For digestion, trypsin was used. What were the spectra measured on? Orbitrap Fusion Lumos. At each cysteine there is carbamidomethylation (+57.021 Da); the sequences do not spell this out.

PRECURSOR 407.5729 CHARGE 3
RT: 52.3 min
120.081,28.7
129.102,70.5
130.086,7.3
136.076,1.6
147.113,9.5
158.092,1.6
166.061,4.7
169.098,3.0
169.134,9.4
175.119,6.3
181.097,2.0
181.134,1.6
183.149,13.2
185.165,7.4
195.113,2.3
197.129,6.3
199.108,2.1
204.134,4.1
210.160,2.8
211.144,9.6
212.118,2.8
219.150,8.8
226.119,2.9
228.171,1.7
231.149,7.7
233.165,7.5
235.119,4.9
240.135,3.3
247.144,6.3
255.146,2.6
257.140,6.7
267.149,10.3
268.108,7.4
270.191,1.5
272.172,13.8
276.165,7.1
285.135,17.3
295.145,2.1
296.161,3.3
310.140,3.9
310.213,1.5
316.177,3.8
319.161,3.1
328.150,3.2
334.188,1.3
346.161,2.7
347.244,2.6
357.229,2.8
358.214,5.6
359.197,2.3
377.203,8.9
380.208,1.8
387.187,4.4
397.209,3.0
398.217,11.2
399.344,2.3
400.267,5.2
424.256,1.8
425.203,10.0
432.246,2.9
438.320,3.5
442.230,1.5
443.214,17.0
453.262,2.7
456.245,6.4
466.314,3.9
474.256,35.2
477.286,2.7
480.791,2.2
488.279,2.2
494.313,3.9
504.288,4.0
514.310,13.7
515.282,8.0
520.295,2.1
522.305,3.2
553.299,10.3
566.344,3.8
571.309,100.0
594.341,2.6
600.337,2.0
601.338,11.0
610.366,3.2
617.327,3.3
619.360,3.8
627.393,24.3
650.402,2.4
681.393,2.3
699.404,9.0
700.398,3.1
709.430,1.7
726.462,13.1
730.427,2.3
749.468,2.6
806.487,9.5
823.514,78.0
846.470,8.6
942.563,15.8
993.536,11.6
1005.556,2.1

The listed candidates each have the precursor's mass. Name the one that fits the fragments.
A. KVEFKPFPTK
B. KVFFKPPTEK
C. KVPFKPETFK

B, i.e. KVFFKPPTEK. Totals of matched b and y ions: 4 for A, 10 for B and 3 for C.

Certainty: firm, 99%
Fragment assignments: 571.309 y5 | 129.102 y1-H2O | 474.256 y4 | 120.081 imm. F | 993.536 y8 | 553.299 y5-H2O | 425.203 int(PPTE) | 211.144 b2-NH3 | 147.113 y1 | 699.404 y6 | 377.203 y3 | 846.470 y7 | 130.086 y1-NH3 | 456.245 y4-H2O | 358.214 b3-NH3 | 310.140 int(PTE-H2O) | 494.313 a4 | 296.161 int(PPT) | 328.150 int(PTE) | 522.305 b4 | 210.160 b2-H2O | 357.229 b3-H2O | 347.244 a3 | 650.402 b5 | 730.427 b6-NH3 | 681.393 y6-H2O | 520.295 int(FFKP) | 424.256 int(KPPT) | 228.171 b2
Further peaks fit a co-eluting peptide: IFHPVLNKPR/3 at m/z 407.58, with 175.119 y1 | 272.172 y2 | 398.217 b3 | 400.267 y3 | 514.310 y4 | 594.341 b5 | 627.393 y5 | 726.462 y6 | 823.514 y7